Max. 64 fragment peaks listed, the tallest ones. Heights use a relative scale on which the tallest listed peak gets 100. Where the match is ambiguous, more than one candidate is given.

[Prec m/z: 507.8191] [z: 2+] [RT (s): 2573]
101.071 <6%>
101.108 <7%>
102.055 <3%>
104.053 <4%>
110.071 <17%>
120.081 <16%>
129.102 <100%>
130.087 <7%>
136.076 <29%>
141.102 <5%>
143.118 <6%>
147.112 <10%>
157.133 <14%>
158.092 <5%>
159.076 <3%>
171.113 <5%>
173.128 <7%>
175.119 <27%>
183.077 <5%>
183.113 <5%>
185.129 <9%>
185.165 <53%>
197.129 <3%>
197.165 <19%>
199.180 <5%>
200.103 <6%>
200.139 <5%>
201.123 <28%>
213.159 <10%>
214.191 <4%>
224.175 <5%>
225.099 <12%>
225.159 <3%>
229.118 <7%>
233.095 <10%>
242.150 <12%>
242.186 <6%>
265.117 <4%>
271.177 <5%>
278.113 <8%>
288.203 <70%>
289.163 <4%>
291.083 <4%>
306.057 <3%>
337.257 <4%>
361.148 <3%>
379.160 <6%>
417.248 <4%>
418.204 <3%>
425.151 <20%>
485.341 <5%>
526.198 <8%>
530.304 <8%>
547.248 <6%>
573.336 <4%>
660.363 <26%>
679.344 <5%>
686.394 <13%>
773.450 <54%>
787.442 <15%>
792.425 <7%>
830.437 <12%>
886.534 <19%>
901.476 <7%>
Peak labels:
- 101.11: a1
- 158.09: y1-NH3
- 175.12: y1
- 214.19: a2
- 224.18: b2-H2O
- 225.16: b2-NH3
- 242.19: b2
- 271.18: y2-NH3
- 288.20: y2
- 337.26: b3-H2O
- 573.34: y5
- 660.36: y6
- 773.45: y7
- 886.53: y8
ID: KILSAVDLR [secure]
Modified residues: none | Theoretical neutral mass: 1013.6233 Da | Error: +0.3 ppm | Intensity explained: 30% | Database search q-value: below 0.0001 | Source protein: Metastasis-associated protein MTA3 (MTA1-like, A0A0B4KG70) | Organism: Drosophila melanogaster | Precursor neutral mass: 1013.624 Da | Order not shown by the fragments: A5-D7

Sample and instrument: Sample organism: Drosophila melanogaster. Proteins were proteolysed with trypsin. Which instrument and fragmentation? Q Exactive and HCD.